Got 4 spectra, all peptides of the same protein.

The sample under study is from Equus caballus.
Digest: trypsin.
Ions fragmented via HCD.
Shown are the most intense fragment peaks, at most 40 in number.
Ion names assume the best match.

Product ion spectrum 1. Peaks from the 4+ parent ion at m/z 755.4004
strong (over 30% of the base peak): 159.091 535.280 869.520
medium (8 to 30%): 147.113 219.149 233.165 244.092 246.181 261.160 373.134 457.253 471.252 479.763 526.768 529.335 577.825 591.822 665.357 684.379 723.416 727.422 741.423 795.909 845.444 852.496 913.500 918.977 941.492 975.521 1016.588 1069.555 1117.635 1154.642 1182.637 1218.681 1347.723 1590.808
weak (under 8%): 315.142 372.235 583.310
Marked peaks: 147.11 -> y1, 159.09 -> imm W, 233.17 -> int(LF-CO), 244.09 -> int(NE), 246.18 -> y2, 261.16 -> int(LF), 315.14 -> int(WQ), 372.24 -> b3, 373.13 -> int(NEE), 471.25 -> b8(2+), 526.77 -> b9-NH3(2+), 529.34 -> y5, 535.28 -> b9(2+), 583.31 -> b10-NH3(2+), 591.82 -> b10(2+), 665.36 -> b11(2+), 684.38 -> b6, 795.91 -> y14(2+), 845.44 -> y15(2+), 852.50 -> y8-NH3, 869.52 -> y8, 913.50 -> a8, 918.98 -> y16(2+), 941.49 -> b8, 975.52 -> y17(2+), 1016.59 -> y9, 1069.56 -> b9, 1117.64 -> y10, 1154.64 -> a10, 1182.64 -> b10, 1218.68 -> y11, 1347.72 -> y12, 1590.81 -> y14
ID: KSRPSQAWQLFVNEETTFPSRPSVVK, probability 0.99

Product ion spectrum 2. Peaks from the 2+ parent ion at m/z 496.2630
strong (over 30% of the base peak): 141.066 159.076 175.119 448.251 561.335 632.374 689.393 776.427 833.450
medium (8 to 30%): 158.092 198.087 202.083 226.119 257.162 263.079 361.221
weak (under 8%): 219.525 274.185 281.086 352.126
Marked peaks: 141.07 -> b2-H2O, 158.09 -> y1-NH3, 159.08 -> b2, 175.12 -> y1, 198.09 -> b3-H2O, 202.08 -> int(GSG), 257.16 -> y2-NH3, 274.19 -> y2, 361.22 -> y3, 448.25 -> y4, 561.34 -> y5, 632.37 -> y6, 689.39 -> y7, 776.43 -> y8, 833.45 -> y9
ID: GTGSGALSSVR, probability 0.99

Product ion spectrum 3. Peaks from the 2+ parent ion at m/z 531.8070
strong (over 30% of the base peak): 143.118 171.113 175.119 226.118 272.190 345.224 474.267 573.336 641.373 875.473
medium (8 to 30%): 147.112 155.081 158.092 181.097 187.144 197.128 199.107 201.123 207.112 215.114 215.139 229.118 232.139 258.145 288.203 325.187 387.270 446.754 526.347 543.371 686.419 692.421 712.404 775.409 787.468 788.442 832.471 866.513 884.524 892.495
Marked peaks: 143.12 -> a2, 158.09 -> y1-NH3, 171.11 -> b2, 175.12 -> y1, 201.12 -> int(LS), 258.15 -> b3, 272.19 -> y4(2+), 288.20 -> y2, 446.75 -> y7(2+), 526.35 -> y4-NH3, 543.37 -> y4, 641.37 -> y5-NH3, 775.41 -> b7, 788.44 -> y6-NH3, 875.47 -> y7-NH3, 892.50 -> y7
ID: GLSFDVRLR, probability 0.99
Probably mixed in: KAPQVSTPTLVEIGR [z=3] - 232.14 -> y2, 345.22 -> y3, 474.27 -> y4, 573.34 -> y5, 686.42 -> y6, 787.47 -> y7, 884.52 -> y8

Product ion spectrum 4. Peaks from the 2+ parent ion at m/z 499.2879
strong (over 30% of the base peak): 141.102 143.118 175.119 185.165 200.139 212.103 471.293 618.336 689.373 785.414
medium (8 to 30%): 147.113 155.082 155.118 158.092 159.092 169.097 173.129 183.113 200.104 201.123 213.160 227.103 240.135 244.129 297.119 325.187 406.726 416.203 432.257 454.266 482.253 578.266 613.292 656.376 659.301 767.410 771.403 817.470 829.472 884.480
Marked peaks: 147.11 -> y1, 185.17 -> a2, 213.16 -> b2, 325.19 -> int(PNL), 454.27 -> y4-NH3, 471.29 -> y4, 656.38 -> y6, 767.41 -> y7-H2O, 785.41 -> y7, 884.48 -> y8
ID: IVEGQPNLK, probability 0.99

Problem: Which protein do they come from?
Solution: Polymeric immunoglobulin receptor (PIGR, A0A9L0T780).

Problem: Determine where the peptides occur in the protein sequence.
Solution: GLSFDVRLR (218-226), KSRPSQAWQLFVNEETTFPSRPSVVK (434-459), IVEGQPNLK (559-567), GTGSGALSSVR (668-678).

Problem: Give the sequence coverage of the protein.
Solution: In residues: 55 of 862, or 6%.